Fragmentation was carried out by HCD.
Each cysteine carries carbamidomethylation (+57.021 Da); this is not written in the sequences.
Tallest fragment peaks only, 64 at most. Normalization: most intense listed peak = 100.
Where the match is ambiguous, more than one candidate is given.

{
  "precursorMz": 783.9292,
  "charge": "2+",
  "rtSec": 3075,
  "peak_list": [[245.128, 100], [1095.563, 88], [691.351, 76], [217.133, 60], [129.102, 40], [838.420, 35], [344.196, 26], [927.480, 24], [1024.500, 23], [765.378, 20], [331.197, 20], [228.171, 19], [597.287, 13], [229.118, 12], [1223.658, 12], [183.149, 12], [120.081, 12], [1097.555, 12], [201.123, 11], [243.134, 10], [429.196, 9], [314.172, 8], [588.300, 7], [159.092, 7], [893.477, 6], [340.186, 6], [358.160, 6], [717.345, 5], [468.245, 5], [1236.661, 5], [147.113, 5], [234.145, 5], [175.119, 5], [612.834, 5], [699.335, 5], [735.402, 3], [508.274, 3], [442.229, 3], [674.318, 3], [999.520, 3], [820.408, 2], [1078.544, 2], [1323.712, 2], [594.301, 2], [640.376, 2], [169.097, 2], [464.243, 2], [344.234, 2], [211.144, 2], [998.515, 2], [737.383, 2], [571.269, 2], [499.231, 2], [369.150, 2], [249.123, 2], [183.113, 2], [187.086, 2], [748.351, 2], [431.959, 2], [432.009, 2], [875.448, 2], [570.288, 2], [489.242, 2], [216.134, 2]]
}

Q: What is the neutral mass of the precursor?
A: Evaluating 2 × (m/z − 1.00728) gives 1565.844 Da.

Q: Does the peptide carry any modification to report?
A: Modifications to report: none.

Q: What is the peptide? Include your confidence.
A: PFVKPAPIEQEPSK
P(correct): 0.99

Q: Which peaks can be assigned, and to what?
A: 245.128 is b2 | 1095.563 is y10 | 217.133 is a2 | 129.102 is y1-H2O | 344.196 is b3 | 927.480 is y8 | 331.197 is y3 | 228.171 is int VK | 597.287 is int PIEQE | 1223.658 is y11 | 183.149 is int PI-CO | 120.081 is imm F | 243.134 is int IE | 314.172 is y3-NH3 | 588.300 is y5 | 340.186 is int PIE | 717.345 is y6 | 468.245 is int PIEQ | 1236.661 is b11 | 147.113 is y1 | 234.145 is y2 | 699.335 is y6-H2O | 735.402 is y13++ | 508.274 is int PAPIE | 442.229 is y4-H2O | 999.520 is y9 M+1 | 1078.544 is y10-NH3 | 640.376 is b6 | 169.097 is int PA | 464.243 is y8++ | 211.144 is int PI | 998.515 is y9 | 571.269 is y5-NH3 | 570.288 is y5-H2O | 216.134 is y2-H2O
Probably co-isolated: LDLEAWFPGSGAFR, 2+, precursor 783.39. Ions: 175.119 is y1 | 229.118 is b2 | 594.301 is y6 | 691.351 is y7 | 838.420 is y8 | 1024.500 is y9